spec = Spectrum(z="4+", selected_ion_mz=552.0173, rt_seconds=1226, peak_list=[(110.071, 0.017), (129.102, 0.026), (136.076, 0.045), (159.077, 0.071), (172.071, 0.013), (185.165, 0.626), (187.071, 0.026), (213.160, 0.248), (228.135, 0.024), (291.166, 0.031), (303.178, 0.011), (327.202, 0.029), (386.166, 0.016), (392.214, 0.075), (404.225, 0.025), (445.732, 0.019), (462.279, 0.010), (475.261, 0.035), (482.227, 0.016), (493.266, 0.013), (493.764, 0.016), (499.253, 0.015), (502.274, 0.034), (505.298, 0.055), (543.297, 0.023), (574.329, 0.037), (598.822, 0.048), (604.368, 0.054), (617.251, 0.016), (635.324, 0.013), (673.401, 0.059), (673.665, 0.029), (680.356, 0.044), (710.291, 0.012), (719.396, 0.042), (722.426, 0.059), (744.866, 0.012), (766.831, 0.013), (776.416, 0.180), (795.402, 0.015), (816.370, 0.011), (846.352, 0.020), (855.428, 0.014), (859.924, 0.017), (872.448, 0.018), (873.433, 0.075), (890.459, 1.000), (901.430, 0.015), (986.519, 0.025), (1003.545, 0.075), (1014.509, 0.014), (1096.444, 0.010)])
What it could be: {"DADGKETEYSADHIVVATGAR": 0.99}
Modified residues: none
Theoretical neutral mass: 2204.0346 Da
Precursor error: +2.5 ppm
Explained intensity: 17%
Species: Cellulophaga lytica
What each peak is: y3 303.178; y4 404.225; y5 475.261; y6 574.329; y7 673.401; y9++ 462.279; y12++ 598.822; y13++ 680.356; y14++ 744.866; y15++ 795.402; y16++ 859.924; y18+++ 635.324; y19+++ 673.665; b2 187.071; b8 846.352; b10 1096.444; b13++ 710.291; b14++ 766.831; b15++ 816.370; b17++ 901.430; a2 159.077; H immonium 110.071; Y immonium 136.076
Another precursor seems to contribute: VINGDVLTGSK (2+, m/z 551.81): b2 213.160; y3 291.166; b3 327.202; y4 392.214; b5 499.253; y5 505.298; y6 604.368; y7 719.396; y8 776.416; y9 890.459; y10 1003.545

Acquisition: The study's record names Cellulophaga lytica and Pseudosulfitobacter pseudonitzschiae. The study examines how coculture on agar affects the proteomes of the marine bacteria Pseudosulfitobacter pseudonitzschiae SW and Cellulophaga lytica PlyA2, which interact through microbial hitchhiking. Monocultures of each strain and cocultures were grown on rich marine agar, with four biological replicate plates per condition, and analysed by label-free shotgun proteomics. The proteins had been digested by trypsin. Recorded with HCD fragmentation (instrument: Orbitrap Exploris 480).